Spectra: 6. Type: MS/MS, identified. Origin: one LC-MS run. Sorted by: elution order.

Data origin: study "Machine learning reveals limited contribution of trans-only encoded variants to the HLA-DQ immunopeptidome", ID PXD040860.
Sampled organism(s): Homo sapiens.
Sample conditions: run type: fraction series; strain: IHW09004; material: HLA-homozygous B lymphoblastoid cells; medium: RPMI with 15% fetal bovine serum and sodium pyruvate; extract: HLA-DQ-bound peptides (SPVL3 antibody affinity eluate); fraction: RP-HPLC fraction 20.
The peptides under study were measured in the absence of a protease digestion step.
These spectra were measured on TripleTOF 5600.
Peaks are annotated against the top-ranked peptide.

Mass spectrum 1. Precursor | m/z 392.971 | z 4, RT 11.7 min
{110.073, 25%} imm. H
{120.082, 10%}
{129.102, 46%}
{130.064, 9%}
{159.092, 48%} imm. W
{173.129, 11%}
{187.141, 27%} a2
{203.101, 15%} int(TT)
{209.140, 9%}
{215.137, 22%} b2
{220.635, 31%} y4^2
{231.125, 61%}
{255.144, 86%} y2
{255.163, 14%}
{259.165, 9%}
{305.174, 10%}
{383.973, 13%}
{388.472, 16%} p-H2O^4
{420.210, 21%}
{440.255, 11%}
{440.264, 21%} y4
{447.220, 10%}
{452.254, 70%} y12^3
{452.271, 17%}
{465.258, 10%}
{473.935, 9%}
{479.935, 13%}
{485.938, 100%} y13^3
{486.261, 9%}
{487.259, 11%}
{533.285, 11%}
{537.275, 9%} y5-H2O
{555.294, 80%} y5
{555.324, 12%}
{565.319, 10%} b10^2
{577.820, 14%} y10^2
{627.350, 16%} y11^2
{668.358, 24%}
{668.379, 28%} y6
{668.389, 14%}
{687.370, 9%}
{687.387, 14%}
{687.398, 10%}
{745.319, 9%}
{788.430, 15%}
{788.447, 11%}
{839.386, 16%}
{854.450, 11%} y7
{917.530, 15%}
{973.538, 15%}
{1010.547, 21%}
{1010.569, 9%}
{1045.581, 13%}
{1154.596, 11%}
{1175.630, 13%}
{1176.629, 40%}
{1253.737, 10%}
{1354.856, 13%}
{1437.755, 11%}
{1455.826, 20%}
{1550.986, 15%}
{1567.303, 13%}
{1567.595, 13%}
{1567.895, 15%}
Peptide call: ITTVKTAWLDGKHV
Est. probability: 0.99
Chemical formula: C72H117N19O20 | Explained intensity: 48%

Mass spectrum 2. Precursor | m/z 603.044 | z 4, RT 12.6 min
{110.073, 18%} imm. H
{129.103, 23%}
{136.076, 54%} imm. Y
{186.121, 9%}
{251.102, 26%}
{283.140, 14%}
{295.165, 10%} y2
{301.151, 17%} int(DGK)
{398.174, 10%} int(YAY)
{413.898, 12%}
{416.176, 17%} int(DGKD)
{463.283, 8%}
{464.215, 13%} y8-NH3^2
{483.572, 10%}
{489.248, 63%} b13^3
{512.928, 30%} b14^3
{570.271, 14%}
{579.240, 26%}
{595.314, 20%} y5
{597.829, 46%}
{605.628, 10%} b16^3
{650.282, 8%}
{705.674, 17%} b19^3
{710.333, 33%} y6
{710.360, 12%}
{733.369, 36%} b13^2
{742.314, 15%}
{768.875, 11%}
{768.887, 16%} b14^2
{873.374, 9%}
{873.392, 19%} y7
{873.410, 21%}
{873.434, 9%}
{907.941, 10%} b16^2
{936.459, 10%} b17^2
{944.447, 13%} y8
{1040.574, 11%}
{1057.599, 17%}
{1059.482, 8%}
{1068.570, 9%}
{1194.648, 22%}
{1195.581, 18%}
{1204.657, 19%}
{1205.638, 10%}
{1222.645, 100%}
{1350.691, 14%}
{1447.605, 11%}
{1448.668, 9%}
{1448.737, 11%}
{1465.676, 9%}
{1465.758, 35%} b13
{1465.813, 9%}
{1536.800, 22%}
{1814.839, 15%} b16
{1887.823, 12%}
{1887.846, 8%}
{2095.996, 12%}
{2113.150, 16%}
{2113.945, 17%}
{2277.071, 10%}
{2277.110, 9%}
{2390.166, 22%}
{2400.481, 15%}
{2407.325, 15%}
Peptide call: GPDGRLLRGHDQYAYDGKDYI
Est. probability: 0.90
Chemical formula: C106H157N31O34 | Explained intensity: 40%

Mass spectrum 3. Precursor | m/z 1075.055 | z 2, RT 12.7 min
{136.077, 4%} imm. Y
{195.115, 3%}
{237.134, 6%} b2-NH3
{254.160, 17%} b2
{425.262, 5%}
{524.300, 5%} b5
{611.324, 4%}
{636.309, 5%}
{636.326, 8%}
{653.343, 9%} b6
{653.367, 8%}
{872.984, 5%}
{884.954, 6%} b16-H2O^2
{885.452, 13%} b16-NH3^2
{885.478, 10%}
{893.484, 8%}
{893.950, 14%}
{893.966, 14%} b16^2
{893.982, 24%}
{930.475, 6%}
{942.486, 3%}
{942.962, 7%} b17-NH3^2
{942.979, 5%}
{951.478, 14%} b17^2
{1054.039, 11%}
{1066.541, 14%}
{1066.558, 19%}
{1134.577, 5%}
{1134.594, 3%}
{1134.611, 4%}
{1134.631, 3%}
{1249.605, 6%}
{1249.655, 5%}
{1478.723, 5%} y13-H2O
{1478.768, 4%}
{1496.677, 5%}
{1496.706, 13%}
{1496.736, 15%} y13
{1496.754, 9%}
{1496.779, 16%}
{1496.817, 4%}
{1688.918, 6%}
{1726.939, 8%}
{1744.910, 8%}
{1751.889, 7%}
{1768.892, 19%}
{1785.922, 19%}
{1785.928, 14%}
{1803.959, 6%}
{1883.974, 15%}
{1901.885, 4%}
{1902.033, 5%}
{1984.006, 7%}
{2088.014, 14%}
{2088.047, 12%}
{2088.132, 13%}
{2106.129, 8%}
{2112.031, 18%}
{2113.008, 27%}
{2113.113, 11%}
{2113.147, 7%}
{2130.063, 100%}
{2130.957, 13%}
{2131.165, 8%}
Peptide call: RPGRGEPRFISVGYVDDTQ
Est. probability: 0.90
Chemical formula: C93H145N29O30 | Explained intensity: 16%

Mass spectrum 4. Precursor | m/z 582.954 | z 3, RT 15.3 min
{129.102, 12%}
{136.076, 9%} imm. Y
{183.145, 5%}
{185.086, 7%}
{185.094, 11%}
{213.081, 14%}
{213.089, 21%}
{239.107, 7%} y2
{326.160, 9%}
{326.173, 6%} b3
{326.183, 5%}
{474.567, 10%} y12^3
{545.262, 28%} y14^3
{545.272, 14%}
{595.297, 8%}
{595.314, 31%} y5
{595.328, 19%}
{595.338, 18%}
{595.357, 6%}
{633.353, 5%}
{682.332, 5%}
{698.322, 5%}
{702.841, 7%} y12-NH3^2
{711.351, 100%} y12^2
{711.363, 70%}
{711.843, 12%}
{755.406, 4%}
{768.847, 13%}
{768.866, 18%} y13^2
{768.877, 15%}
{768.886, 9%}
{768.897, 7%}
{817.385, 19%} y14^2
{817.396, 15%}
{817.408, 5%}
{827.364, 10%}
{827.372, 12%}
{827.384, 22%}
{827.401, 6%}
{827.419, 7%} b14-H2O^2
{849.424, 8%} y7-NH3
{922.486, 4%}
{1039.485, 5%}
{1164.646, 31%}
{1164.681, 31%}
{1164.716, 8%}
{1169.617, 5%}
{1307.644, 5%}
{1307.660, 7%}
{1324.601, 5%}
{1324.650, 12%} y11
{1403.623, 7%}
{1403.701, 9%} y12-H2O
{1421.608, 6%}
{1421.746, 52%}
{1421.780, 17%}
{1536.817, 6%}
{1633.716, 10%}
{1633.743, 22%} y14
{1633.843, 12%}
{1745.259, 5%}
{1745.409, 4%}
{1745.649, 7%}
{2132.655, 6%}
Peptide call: LPDPSGQWRDTRVYG
Est. probability: 0.90
Chemical formula: C77H115N23O24 | Explained intensity: 33%

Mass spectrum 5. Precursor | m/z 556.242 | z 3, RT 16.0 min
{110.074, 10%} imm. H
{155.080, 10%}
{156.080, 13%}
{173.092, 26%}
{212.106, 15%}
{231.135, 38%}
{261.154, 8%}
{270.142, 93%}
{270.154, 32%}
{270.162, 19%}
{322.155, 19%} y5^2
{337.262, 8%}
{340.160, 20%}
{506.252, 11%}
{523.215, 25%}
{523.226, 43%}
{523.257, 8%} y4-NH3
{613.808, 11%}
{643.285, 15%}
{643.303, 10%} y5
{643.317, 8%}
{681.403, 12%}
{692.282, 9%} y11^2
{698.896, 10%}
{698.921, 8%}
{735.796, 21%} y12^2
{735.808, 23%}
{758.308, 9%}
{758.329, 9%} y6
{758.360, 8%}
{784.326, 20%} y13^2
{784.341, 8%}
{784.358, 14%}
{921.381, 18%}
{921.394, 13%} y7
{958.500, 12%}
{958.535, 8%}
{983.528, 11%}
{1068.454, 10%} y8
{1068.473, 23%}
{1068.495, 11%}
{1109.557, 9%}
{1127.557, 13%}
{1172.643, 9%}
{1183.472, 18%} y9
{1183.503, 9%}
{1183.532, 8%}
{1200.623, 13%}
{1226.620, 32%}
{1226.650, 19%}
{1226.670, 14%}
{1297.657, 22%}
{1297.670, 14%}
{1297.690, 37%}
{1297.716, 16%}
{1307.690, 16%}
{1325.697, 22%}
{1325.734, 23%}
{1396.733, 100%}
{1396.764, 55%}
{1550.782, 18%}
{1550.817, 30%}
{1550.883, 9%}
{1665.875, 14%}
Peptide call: VPSAEDFYDCRVEH
Est. probability: 0.90
Chemical formula: C72H103N19O25S | Explained intensity: 12%

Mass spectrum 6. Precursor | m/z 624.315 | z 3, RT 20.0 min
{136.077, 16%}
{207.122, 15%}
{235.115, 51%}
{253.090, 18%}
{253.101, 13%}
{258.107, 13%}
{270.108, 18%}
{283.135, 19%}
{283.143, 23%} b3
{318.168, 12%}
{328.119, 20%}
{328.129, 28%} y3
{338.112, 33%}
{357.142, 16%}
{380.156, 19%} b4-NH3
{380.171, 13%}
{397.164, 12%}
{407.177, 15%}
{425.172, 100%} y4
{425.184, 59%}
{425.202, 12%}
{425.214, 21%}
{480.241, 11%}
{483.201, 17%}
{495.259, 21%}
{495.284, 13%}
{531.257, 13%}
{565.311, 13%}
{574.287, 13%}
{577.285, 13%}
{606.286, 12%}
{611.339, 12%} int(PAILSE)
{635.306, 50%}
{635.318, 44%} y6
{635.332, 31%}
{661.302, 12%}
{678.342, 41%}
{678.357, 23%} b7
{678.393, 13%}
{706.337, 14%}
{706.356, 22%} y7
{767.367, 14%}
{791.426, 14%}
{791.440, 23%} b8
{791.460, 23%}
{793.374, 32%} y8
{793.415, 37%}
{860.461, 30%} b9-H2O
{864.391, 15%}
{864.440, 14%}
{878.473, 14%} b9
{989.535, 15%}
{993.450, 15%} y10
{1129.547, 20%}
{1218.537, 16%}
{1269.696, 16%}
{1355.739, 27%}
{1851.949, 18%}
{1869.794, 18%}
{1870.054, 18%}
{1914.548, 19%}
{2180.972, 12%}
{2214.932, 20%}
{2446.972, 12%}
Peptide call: NPANPAILSEASAPIPHDG
Est. probability: 0.99
Chemical formula: C81H127N23O28 | Explained intensity: 28%